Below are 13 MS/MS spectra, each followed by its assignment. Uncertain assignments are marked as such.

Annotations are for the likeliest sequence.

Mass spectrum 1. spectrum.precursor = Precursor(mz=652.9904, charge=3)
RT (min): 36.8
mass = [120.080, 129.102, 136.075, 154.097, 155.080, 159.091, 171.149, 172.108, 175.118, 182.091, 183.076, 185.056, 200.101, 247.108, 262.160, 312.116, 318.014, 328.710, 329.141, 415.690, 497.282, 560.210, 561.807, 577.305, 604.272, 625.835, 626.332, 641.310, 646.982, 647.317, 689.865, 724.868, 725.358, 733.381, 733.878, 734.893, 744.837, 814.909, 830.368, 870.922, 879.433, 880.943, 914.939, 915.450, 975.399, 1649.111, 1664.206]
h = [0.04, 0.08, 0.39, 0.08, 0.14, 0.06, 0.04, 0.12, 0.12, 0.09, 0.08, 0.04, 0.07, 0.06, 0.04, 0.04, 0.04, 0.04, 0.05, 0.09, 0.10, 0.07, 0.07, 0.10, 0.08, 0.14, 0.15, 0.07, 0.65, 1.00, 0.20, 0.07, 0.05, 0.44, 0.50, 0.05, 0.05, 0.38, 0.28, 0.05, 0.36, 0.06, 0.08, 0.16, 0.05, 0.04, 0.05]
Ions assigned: 175.12 (y1 +R), 577.31 (y5), 497.28 (y8 2+ +FLR), 561.81 (y9 2+ +E), 625.84 (y10 2+ +Q), 689.87 (y11 2+ +Q), 733.38 (y12 2+ +S), 814.91 (y13 2+ +Y), 879.43 (y14 2+ +E), 914.94 (y15 2+ +A), 200.10 (b2 +QA), 329.14 (b3 +E), 724.87 (y12-NH3 2+), 870.92 (y14-NH3 2+), 182.09 (b2-H2O), 183.08 (b2-NH3), 312.12 (b3-NH3), 172.11 (a2), 646.98 (precursor-H2O 3+), 647.32 (precursor-NH3 3+), 155.08 (int PG), 120.08 (F immonium), 136.08 (Y immonium), 626.33 (y10 2+ 13C), 733.88 (y12 2+ 13C)
First choice: QAEYSQQEFLRPGFTR
Probability correct: 99%
Chemical formula: C87H129N25O27
Error: +0.2 ppm
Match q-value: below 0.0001

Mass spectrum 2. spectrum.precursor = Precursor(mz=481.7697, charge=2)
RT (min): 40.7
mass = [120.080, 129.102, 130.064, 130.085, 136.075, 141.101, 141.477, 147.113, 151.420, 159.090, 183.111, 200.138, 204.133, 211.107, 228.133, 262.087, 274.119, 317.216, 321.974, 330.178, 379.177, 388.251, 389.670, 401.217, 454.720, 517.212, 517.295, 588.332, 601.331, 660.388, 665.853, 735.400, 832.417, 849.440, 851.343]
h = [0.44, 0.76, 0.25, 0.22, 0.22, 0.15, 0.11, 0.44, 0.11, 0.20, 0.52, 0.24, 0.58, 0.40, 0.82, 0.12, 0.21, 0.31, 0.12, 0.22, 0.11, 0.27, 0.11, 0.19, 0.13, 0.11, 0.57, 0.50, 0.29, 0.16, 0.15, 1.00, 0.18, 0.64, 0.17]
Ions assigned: 147.11 (y1 +K), 204.13 (y2 +G), 317.22 (y3 +L), 388.25 (y4 +A), 517.30 (y5 +E), 588.33 (y6 +A), 735.40 (y7 +F), 849.44 (y8 +N), 228.13 (b2 +LN), 129.10 (y1-H2O), 130.09 (y1-NH3), 832.42 (y8-NH3), 211.11 (b2-NH3), 200.14 (a2), 120.08 (F immonium)
First choice: LNFAEALGK
Probability correct: 99%
Chemical formula: C44H71N11O13
Error: +1.6 ppm
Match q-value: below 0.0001

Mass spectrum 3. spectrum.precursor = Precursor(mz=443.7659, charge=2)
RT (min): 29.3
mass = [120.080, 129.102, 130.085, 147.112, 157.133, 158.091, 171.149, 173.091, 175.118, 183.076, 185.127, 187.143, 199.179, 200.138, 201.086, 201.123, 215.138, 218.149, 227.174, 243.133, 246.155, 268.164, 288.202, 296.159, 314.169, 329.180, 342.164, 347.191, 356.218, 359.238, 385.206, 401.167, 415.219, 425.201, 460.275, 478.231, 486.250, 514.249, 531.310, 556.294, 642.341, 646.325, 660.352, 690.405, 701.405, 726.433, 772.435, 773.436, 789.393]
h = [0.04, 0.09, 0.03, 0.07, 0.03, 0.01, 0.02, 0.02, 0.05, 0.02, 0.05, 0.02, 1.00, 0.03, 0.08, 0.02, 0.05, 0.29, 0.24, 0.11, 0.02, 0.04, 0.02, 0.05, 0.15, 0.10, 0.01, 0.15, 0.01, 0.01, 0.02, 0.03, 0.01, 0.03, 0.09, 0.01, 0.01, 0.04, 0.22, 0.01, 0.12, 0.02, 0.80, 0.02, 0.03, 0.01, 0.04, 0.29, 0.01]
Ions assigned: 147.11 (y1 +K), 218.15 (y2 +A), 347.19 (y3 +E), 460.28 (y4 +I), 531.31 (y5 +A), 660.35 (y6 +E), 773.44 (y7 +L), 227.17 (b2 +LL), 356.22 (b3 +E), 129.10 (y1-H2O), 130.09 (y1-NH3), 200.14 (y2-H2O), 201.12 (y2-NH3), 329.18 (y3-H2O), 642.34 (y6-H2O), 199.18 (a2), 157.13 (int AI-CO), 173.09 (int EA-CO), 183.08 (int EA-H2O), 185.13 (int AI), 201.09 (int EA), 215.14 (int LE-CO), 243.13 (int LE), 296.16 (int LEA-H2O), 314.17 (int LEA), 385.21 (int AIEA)
First choice: LLEAIEAK
Probability correct: 99%
Chemical formula: C40H71N9O13
Error: +0.1 ppm
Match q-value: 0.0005

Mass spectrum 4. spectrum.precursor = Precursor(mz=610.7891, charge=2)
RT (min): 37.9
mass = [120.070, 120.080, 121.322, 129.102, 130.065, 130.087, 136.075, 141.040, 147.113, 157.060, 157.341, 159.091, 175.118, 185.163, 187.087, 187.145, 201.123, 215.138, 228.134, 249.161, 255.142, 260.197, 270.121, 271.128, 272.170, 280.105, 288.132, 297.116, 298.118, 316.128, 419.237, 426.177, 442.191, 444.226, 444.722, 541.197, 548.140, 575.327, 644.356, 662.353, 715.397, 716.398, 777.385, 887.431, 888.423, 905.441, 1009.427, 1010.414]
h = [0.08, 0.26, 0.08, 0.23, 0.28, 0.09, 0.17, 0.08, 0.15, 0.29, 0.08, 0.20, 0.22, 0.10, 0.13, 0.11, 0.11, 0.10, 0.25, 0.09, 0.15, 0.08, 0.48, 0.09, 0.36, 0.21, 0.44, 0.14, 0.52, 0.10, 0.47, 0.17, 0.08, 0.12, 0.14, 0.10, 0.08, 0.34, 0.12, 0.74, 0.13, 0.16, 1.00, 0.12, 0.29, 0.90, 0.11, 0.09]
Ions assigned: 175.12 (y1 +R), 272.17 (y2 +P), 419.24 (y3 +F), 575.33 (y5 +GV), 662.35 (y6 +S), 777.39 (y7 +D), 905.44 (y8 +Q), 316.13 (b2 +EW), 255.14 (y2-NH3), 887.43 (y8-H2O), 888.42 (y8-NH3), 298.12 (b2-H2O), 426.18 (b3-H2O), 541.20 (b4-H2O), 288.13 (a2), 120.08 (F immonium), 159.09 (W immonium)
First choice: EWQDSGVFPR
Probability correct: 99%
Chemical formula: C55H77N15O17
Error: +1.2 ppm
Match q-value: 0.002

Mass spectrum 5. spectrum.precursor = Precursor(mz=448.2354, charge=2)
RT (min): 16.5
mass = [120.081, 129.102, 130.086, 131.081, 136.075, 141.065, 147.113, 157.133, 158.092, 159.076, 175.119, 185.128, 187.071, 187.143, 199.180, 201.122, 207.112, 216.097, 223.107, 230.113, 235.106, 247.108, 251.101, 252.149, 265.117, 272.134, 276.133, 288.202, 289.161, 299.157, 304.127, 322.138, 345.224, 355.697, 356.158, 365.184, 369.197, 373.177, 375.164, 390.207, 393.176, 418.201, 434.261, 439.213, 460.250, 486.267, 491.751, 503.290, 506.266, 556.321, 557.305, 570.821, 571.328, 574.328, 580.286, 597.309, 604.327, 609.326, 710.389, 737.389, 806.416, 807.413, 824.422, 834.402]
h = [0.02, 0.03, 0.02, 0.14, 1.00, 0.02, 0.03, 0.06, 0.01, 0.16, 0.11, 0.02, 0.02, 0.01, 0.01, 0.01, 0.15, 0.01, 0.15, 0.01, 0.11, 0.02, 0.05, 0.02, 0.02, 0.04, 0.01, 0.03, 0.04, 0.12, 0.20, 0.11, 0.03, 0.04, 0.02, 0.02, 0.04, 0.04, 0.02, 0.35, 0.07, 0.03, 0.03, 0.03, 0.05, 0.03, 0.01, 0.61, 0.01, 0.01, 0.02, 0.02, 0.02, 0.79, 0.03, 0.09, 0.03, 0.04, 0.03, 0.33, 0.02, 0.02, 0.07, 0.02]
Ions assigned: 175.12 (y1 +R), 289.16 (y2 +N), 390.21 (y3 +T), 503.29 (y4 +I), 252.15 (y4 2+), 574.33 (y5 +A), 737.39 (y6 +Y), 369.20 (y6 2+), 824.42 (y7 +S), 159.08 (b2 +AS), 322.14 (b3 +Y), 393.18 (b4 +A), 158.09 (y1-NH3), 272.13 (y2-NH3), 373.18 (y3-NH3), 486.27 (y4-NH3), 556.32 (y5-H2O), 557.31 (y5-NH3), 806.42 (y7-H2O), 141.07 (b2-H2O), 304.13 (b3-H2O), 375.16 (b4-H2O), 131.08 (a2), 157.13 (int AI-CO), 185.13 (int AI), 207.11 (int YA-CO), 216.10 (int TN), 223.11 (int SY-CO), 235.11 (int YA), 251.10 (int SY), 136.08 (Y immonium), 807.41 (y7-H2O 13C)
First choice: ASYAITNR
Probability correct: 99%
Chemical formula: C38H62N12O13
Error: +0.4 ppm
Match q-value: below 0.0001

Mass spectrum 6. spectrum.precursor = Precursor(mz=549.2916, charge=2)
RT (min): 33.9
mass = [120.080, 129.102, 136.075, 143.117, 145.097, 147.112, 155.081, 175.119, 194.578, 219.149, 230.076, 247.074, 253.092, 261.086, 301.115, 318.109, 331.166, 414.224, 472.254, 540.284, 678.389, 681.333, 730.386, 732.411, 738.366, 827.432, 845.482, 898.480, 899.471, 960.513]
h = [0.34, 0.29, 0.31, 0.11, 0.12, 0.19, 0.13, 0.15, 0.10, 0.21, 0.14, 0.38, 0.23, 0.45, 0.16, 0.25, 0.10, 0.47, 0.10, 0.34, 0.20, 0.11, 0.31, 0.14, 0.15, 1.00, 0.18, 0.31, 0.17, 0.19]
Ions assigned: 175.12 (y1 +R), 472.25 (y4 +PEA), 732.41 (y6 +FL), 845.48 (y7 +L), 960.51 (y8 +D), 253.09 (b2 +HD), 540.28 (precursor-H2O 2+), 120.08 (F immonium)
First choice: HDLFLPEAR
Probability correct: 99%
Chemical formula: C50H76N14O14
Error: +1.9 ppm
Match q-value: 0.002

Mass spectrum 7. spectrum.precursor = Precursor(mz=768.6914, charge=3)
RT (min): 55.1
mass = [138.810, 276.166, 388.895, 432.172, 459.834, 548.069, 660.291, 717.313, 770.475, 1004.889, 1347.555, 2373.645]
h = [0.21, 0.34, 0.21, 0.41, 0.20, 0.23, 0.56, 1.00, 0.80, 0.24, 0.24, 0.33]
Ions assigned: 276.17 (y2 +TR), 660.29 (y6), 717.31 (y7 +G), 432.17 (b4)
First choice: DTNTPSPFVEDLSALGGPDDTR
Probability correct: 60%

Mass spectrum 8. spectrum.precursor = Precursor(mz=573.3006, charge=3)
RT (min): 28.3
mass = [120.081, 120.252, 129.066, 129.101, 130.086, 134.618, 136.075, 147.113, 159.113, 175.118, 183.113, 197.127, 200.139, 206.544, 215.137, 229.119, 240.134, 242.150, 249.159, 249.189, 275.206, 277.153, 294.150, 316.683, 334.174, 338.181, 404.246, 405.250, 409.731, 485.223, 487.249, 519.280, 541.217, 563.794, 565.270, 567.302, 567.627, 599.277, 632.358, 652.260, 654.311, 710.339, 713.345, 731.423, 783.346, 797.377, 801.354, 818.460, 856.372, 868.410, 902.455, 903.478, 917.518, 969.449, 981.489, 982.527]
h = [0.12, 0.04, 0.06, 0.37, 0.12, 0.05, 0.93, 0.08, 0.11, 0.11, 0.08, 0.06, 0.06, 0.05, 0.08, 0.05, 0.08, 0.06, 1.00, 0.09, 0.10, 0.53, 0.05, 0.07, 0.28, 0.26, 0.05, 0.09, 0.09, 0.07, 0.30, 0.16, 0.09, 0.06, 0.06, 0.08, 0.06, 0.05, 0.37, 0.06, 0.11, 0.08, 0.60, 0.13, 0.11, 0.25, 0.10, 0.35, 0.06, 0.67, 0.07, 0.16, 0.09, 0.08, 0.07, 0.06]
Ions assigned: 147.11 (y1 +K), 275.21 (y2 +K), 404.25 (y3 +E), 519.28 (y4 +D), 632.36 (y5 +L), 316.68 (y5 2+), 731.42 (y6 +V), 818.46 (y7 +S), 409.73 (y7 2+), 917.52 (y8 +V), 801.35 (b7), 129.10 (y1-H2O), 130.09 (y1-NH3), 541.22 (b5-H2O), 654.31 (b6-H2O), 783.35 (b7-H2O), 969.45 (b9-H2O), 485.22 (b9-H2O 2+), 713.35 (b13-H2O 2+), 567.30 (precursor-H2O 3+), 567.63 (precursor-NH3 3+)
First choice: EDGKEIEVSVLDEKK
Probability correct: 99%
Chemical formula: C73H124N18O29
Error: +1.1 ppm
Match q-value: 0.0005

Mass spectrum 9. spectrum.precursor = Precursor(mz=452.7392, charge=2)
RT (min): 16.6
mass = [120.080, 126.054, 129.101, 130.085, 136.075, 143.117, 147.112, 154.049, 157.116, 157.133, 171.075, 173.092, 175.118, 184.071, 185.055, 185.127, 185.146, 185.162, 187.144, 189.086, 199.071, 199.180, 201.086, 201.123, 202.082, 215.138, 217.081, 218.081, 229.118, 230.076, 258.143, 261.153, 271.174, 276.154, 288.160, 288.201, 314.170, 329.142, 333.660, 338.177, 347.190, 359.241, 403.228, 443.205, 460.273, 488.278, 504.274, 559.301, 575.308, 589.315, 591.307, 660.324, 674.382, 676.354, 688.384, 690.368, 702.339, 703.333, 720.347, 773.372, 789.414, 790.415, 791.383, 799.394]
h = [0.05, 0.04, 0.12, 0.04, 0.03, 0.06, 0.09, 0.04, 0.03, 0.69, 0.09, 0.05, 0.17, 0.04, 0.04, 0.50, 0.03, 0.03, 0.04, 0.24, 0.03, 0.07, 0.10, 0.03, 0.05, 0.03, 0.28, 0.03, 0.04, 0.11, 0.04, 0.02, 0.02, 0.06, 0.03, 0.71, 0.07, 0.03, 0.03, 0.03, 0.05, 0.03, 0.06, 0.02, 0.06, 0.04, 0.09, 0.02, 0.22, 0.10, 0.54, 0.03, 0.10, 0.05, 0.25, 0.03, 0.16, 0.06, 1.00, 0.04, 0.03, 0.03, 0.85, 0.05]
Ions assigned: 175.12 (y1 +R), 288.20 (y2 +L), 403.23 (y3 +D), 504.27 (y4 +T), 591.31 (y5 +S), 720.35 (y6 +E), 791.38 (y7 +A), 185.13 (b2 +LA), 314.17 (b3 +E), 271.17 (y2-NH3), 702.34 (y6-H2O), 773.37 (y7-H2O), 157.13 (a2), 171.08 (int ST-H2O), 173.09 (int AE-CO), 189.09 (int ST), 199.07 (int ES-H2O), 201.09 (int AE), 201.12 (int DL-CO), 217.08 (int ES), 229.12 (int DL)
First choice: LAESTDLR
Probability correct: 99%
Chemical formula: C37H65N11O15
Error: -2.6 ppm
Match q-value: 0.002

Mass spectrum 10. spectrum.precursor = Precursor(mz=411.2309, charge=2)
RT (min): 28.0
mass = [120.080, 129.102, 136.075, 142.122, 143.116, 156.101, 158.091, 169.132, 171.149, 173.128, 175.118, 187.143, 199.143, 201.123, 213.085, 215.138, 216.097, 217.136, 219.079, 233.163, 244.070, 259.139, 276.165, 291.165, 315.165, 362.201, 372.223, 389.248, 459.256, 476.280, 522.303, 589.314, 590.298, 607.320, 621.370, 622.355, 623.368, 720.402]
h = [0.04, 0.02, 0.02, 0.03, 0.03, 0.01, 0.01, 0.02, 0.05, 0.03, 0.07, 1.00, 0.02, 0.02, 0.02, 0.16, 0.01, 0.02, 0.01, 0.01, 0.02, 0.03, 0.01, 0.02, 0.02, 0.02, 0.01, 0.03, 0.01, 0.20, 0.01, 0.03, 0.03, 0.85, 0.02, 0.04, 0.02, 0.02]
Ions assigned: 175.12 (y1 +R), 276.17 (y2 +T), 389.25 (y3 +L), 476.28 (y4 +S), 607.32 (y5 +M), 720.40 (y6 +I), 215.14 (b2 +TI), 158.09 (y1-NH3), 259.14 (y2-NH3), 372.22 (y3-NH3), 459.26 (y4-NH3), 589.31 (y5-H2O), 590.30 (y5-NH3), 187.14 (a2), 173.13 (int SL-CO), 201.12 (int SL), 219.08 (int MS)
First choice: TIMSLTR
Probability correct: 99%
Chemical formula: C34H64N10O11S
Error: -0.5 ppm
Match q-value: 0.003

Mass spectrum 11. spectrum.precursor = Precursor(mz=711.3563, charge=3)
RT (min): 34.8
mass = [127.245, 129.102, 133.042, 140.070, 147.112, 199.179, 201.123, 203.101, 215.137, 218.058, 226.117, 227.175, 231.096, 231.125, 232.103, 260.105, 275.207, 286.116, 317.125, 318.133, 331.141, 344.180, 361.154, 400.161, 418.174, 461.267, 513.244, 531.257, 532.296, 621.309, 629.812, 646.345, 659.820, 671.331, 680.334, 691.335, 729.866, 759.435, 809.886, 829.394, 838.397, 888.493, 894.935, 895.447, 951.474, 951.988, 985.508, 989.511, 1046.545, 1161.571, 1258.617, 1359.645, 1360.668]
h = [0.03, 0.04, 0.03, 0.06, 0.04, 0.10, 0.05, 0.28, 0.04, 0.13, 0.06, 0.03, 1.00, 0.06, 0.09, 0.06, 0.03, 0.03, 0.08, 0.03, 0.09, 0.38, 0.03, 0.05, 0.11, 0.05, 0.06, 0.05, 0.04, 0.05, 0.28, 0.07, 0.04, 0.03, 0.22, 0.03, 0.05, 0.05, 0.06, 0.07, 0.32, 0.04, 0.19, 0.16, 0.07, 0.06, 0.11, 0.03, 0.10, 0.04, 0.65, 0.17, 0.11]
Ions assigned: 147.11 (y1 +K), 275.21 (y2 +K), 461.27 (y4 +GE), 532.30 (y5 +A), 646.35 (y6 +N), 759.44 (y7 +I), 888.49 (y8 +E), 989.51 (y9 +T), 1046.55 (y10 +G), 1161.57 (y11 +D), 1258.62 (y12 +P), 629.81 (y12 2+), 1359.65 (y13 +T), 680.33 (y13 2+), 729.87 (y14 2+ +V), 809.89 (y15 2+ +C[+57.0215]), 838.40 (y16 2+ +G), 894.94 (y17 2+ +I), 951.47 (y18 2+ +I), 231.10 (b2 +TE), 344.18 (b3 +I), 129.10 (y1-H2O), 621.31 (y12-NH3 2+), 671.33 (y13-H2O 2+), 829.39 (y16-H2O 2+), 203.10 (a2), 199.18 (int II-CO), 201.12 (int VT), 218.06 (int GC[+57.0215]), 227.18 (int II), 260.11 (int C[+57.0215]V), 317.13 (int GC[+57.0215]V), 331.14 (int IGC[+57.0215]), 361.15 (int C[+57.0215]VT), 418.17 (int GC[+57.0215]VT), 133.04 (C(cam) immonium)
First choice: TEIIGC[+57.0215]VTPDGTEINAGEKK
Probability correct: 99%
Chemical formula: C89H150N24O34S
Error: +0.2 ppm
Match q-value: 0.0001

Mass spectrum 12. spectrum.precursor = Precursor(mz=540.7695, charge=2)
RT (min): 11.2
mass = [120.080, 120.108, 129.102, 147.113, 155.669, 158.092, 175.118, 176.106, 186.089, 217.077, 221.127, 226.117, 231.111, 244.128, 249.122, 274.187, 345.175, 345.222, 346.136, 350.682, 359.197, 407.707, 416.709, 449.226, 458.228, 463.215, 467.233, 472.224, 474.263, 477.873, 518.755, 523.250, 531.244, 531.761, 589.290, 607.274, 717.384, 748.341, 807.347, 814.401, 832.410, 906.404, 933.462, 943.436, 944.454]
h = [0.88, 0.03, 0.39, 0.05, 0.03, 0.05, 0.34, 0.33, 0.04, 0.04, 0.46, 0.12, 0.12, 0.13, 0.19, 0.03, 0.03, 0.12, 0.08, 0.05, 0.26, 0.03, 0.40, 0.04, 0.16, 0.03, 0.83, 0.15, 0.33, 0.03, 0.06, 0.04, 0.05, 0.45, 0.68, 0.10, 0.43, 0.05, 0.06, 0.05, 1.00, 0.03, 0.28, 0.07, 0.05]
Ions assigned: 175.12 (y1 +R), 274.19 (y2 +V), 345.22 (y3 +A), 474.26 (y4 +E), 589.29 (y5 +D), 717.38 (y6 +K), 359.20 (y6 2+), 832.41 (y7 +D), 416.71 (y7 2+), 933.46 (y8 +T), 467.23 (y8 2+), 249.12 (b2 +FT), 607.27 (b5 +DKD), 807.35 (b7 +EA), 906.40 (b8 +V), 158.09 (y1-NH3), 350.68 (y6-NH3 2+), 814.40 (y7-H2O), 407.71 (y7-H2O 2+), 458.23 (y8-H2O 2+), 231.11 (b2-H2O), 346.14 (b3-H2O), 221.13 (a2), 531.76 (precursor-H2O 2+), 244.13 (int DK), 345.18 (int TDK), 120.08 (F immonium)
First choice: FTDKDEAVR
Probability correct: 99%
Chemical formula: C46H73N13O17
Error: -0.3 ppm
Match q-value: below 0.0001

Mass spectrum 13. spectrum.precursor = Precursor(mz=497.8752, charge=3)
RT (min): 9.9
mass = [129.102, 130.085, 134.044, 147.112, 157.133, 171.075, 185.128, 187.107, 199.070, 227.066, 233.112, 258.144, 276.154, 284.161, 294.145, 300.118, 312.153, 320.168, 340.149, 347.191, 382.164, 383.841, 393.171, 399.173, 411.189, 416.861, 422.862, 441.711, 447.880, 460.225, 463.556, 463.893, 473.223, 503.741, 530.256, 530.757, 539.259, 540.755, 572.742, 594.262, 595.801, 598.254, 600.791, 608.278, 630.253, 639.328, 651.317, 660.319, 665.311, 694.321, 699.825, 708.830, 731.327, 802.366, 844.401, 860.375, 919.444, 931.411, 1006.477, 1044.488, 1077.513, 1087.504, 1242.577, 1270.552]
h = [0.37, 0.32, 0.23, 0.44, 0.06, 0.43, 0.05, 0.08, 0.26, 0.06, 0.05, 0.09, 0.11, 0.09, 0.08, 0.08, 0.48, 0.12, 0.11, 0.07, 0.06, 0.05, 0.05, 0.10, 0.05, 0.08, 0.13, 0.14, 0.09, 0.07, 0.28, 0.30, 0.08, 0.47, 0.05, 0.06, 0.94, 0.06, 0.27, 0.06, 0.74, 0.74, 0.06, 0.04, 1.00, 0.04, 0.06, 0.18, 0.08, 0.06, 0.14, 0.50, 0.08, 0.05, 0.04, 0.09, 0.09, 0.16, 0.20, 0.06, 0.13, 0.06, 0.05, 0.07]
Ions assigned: 134.04 (y1 +D), 233.11 (y2 +V), 639.33 (b5), 320.17 (b5 2+), 441.71 (b7 2+ +NE), 572.74 (b9 2+ +DM[+15.9949]), 630.25 (b10 2+ +D)
First choice: RNRPDNEDM[+15.9949]DVD
Probability correct: 90%
Chemical formula: C56H90N20O26S
Error: -1.2 ppm
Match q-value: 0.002

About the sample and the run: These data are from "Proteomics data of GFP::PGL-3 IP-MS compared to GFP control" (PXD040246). Sample species: Caenorhabditis elegans. Sample conditions: material: embryos; treatment: heat stress (26 °C); extract: GFP-Trap immunoprecipitation. The protease here was trypsin. How were the spectra acquired? On Orbitrap Exploris 480, using HCD.